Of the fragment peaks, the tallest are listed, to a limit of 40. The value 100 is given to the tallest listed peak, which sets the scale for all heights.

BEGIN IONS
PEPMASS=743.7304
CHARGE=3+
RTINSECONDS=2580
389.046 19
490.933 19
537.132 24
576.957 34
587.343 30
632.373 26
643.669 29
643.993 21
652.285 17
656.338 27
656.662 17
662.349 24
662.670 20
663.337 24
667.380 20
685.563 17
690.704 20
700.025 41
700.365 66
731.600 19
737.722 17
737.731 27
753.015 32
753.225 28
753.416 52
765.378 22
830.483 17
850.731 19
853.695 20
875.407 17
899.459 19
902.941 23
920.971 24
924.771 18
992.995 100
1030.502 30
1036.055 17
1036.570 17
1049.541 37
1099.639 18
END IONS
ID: GTSYKDLMPHDLARAALSGLL
ID confidence: highly likely
Calculated monoisotopic mass: 2228.1623 Da
Error: +3.2 ppm
Share of listed intensity explained: 25%
Protein: Trifunctional enzyme subunit beta, mitochondrial (Hadhb, Q99JY0)
Protein's organism: Mus musculus
Neutral mass: 2228.169 Da
Order taken from the database: G1-T2, S3-D6, P9-H10, D11-L17, S18-G19
Ion assignments: {"1099.639": "y11", "667.380": "y13²⁺", "1036.055": "y19²⁺", "652.285": "b6", "765.378": "b7", "920.971": "b17²⁺", "992.995": "b19²⁺", "1049.541": "b20²⁺", "737.722": "parent-H2O³⁺"}

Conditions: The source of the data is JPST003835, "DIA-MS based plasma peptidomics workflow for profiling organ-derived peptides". The sample comes from Mus musculus. The sample: material: kidney; extract: endogenous peptide extract. The workflow contained no protease digestion step. Spectrometer: timsTOF HT.